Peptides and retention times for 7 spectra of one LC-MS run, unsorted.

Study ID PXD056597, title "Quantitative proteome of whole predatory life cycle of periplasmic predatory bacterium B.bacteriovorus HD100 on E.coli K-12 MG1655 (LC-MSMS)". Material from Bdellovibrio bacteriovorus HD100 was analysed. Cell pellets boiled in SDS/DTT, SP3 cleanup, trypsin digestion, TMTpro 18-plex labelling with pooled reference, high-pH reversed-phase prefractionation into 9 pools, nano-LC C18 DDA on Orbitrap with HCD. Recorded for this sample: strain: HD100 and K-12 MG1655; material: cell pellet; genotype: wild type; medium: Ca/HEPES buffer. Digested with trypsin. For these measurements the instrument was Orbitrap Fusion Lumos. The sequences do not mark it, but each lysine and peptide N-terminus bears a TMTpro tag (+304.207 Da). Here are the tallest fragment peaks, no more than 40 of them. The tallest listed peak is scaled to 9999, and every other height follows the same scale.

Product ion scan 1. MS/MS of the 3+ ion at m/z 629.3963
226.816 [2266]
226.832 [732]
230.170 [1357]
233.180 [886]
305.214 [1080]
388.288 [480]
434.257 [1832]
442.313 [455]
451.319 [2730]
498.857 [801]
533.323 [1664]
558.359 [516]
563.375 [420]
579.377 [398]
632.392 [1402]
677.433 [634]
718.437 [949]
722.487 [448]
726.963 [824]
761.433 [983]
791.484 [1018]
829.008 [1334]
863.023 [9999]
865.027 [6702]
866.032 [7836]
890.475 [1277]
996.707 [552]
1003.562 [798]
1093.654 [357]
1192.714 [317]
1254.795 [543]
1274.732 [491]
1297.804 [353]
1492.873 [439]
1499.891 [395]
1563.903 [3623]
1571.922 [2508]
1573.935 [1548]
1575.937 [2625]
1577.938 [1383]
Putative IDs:
1) EVVEELKK, probability 0.99
Identified fragments:
y1 451.319
b1 434.257
b2 533.323
b3 632.392
b5 890.475
cleaved tag 305.214
b4 761.433
b7²⁺ 718.437
y7²⁺ 726.963
y3²⁺ 498.857
b6 1003.562
y6²⁺ 677.433
y3 996.707
y5 1254.795
y2²⁺ 442.313
y4²⁺ 563.375
RT: 61.5 min

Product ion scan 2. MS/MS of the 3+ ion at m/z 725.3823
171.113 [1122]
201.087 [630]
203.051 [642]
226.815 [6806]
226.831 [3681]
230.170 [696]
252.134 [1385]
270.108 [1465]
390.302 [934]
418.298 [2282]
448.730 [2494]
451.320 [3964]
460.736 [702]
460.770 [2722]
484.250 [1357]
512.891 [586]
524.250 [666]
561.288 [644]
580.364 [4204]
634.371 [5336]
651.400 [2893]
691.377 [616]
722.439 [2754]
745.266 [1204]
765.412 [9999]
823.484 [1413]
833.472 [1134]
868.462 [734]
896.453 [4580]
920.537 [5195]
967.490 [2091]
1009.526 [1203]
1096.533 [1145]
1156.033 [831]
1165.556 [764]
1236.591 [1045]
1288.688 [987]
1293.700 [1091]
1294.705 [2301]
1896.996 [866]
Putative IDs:
1) ITDMMAESAPTAAEK, probability 0.99
Identified fragments:
b4 765.412
b3 634.371
y6 920.537
b5 896.453
y2 580.364
y1 451.320
y3 651.400
y4 722.439
y6²⁺ 460.770
b1 418.298
b6 967.490
y5 823.484
b7 1096.533
b9-H2O 1236.591
a1 390.302
b8-H2O 1165.556
a5 868.462
int AE 201.087
RT: 70.9 min

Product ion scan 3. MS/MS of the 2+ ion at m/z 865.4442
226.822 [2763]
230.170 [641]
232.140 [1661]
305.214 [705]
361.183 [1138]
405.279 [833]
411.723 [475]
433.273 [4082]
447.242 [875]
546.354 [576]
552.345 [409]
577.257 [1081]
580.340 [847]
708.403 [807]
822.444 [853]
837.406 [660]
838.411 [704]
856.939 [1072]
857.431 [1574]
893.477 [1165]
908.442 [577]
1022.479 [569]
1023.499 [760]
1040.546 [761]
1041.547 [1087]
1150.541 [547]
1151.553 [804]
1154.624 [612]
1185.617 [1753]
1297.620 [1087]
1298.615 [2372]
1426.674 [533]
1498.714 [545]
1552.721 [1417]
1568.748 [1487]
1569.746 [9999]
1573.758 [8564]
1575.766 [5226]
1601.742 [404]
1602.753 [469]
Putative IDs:
1) QFQNAFISEEGR, probability 0.99
Identified fragments:
b1 433.273
y2 232.140
b5 893.477
y3 361.183
y11 1297.620
y5 577.257
p-NH3²⁺ 856.939
b4 822.444
b2 580.340
a1 405.279
b3 708.403
b6 1040.546
cleaved tag 305.214
y7+i 838.411
y7 837.406
y8 908.442
y9 1022.479
y10 1150.541
a2 552.345
RT: 63.0 min

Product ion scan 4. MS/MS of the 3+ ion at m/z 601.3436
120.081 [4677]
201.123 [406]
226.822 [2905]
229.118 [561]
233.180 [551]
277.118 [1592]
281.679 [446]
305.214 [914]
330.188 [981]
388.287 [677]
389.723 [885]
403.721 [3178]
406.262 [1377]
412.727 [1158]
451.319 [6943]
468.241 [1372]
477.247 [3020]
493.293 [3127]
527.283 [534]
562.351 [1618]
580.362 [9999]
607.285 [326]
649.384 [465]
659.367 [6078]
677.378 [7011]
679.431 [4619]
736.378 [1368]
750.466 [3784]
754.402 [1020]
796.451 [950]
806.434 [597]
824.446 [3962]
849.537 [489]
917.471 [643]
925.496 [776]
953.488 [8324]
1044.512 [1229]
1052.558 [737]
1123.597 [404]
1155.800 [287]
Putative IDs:
1) TSPSFEVAVEK, probability 0.99
Identified fragments:
y2 580.362
b6 953.488
b4 677.378
y1 451.319
b4-H2O 659.367
imm F 120.081
y3 679.431
b5 824.446
y4 750.466
b2 493.293
a3 562.351
int FE 277.118
b1 406.262
a5 796.451
cleaved tag 305.214
a6 925.496
b7 1052.558
b5-H2O 806.434
int EV 229.118
y5 849.537
a4 649.384
y2-H2O²⁺ 281.679
int EV-CO 201.123
b8 1123.597
RT: 65.8 min

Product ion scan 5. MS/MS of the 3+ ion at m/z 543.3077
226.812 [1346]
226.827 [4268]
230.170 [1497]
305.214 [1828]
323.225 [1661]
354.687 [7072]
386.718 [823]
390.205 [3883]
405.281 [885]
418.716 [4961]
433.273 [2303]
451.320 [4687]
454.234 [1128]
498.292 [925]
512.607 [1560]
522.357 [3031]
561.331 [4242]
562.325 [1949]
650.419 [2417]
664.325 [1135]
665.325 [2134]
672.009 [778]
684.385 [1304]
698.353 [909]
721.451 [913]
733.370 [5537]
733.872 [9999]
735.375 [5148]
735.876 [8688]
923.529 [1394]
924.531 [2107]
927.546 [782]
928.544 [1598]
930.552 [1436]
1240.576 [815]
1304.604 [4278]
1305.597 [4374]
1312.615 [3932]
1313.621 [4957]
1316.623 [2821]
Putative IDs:
1) GAAGM[Oxidation]AGAAGAAK, probability 0.99
Identified fragments:
y1 451.320
b4 561.331
y2 522.357
y4 650.419
b2 433.273
cleaved tag 305.214
y5 721.451
a2 405.281
RT: 36.3 min

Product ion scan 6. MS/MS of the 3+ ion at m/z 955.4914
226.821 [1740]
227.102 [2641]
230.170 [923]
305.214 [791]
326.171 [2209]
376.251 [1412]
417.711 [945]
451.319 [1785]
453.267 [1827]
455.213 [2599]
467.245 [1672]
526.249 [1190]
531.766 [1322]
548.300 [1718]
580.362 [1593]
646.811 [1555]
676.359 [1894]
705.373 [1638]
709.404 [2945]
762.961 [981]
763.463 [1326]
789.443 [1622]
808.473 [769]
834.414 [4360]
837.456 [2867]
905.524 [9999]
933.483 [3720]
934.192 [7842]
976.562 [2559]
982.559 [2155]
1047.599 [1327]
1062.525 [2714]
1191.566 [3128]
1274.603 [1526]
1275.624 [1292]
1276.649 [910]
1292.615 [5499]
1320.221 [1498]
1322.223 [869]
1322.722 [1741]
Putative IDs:
1) AEAEEVEETPEVEAAAPVEEK, probability 0.99
Identified fragments:
y5 905.524
b9 1292.615
b5 834.414
b6 933.483
b8 1191.566
y3 709.404
y13²⁺ 837.456
b7 1062.525
int PE 227.102
int PEVE 455.213
y6 976.562
int PEV 326.171
y5²⁺ 453.267
y1 451.319
b4 705.373
y2 580.362
b9-H2O 1274.603
b1 376.251
y7 1047.599
int PEVEA 526.249
cleaved tag 305.214
y4 808.473
RT: 62.6 min

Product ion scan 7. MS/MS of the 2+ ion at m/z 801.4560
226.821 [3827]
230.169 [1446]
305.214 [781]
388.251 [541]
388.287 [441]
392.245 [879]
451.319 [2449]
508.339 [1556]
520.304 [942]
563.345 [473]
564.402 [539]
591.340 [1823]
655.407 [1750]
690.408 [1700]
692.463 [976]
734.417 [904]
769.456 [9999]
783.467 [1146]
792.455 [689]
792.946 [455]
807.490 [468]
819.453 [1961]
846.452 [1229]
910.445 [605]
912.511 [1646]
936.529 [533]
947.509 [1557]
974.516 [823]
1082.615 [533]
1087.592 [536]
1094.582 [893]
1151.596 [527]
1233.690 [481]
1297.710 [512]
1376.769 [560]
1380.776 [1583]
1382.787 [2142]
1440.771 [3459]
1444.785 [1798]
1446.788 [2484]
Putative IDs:
1) SQAVEQFGK, probability 0.90
Identified fragments:
y1 451.319
b5 819.453
b3 591.340
y3 655.407
b4 690.408
y5 912.511
b6 947.509
y2 508.339
y4 783.467
b2 520.304
b7 1094.582
b1 392.245
cleaved tag 305.214
p-H2O²⁺ 792.455
y7 1082.615
b8 1151.596
a3 563.345
p-NH3²⁺ 792.946
RT: 53.8 min